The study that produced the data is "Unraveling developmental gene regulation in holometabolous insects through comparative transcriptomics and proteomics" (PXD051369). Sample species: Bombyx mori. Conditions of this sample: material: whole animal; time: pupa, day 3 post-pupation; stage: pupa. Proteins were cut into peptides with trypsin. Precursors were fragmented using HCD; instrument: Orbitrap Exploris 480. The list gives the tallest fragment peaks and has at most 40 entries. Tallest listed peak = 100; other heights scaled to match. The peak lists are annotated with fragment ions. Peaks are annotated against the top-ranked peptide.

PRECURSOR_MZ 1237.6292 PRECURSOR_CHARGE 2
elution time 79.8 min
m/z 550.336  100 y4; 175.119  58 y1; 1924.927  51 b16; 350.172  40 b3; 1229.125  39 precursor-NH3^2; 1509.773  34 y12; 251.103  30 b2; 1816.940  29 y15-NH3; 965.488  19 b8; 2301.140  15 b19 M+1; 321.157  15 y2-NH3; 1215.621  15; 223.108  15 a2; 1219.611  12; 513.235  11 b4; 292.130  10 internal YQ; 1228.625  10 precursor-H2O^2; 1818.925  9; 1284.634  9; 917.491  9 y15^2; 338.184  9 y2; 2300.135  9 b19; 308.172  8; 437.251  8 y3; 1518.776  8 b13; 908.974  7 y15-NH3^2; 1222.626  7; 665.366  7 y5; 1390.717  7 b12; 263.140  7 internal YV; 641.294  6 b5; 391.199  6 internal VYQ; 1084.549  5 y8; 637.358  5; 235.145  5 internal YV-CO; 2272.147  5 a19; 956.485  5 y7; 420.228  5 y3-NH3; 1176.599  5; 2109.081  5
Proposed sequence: SYVYQPARPNTIQYQDIVYR (secure, 99%)
Modifications: none
Calculated monoisotopic mass: 2473.2390 Da
Share of listed intensity explained: 88%
Backbone bonds with an ion: 12 of 19
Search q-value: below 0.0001
Protein: Salivary secreted peptide (101738476, A0A8R2M418)
Position in protein: 43-62
Taxon: Bombyx mori
Measured neutral mass: 2473.244 Da
Order not fixed by the main ion series: S1-Y2, P6-R8, P9-I12, Y14-Q15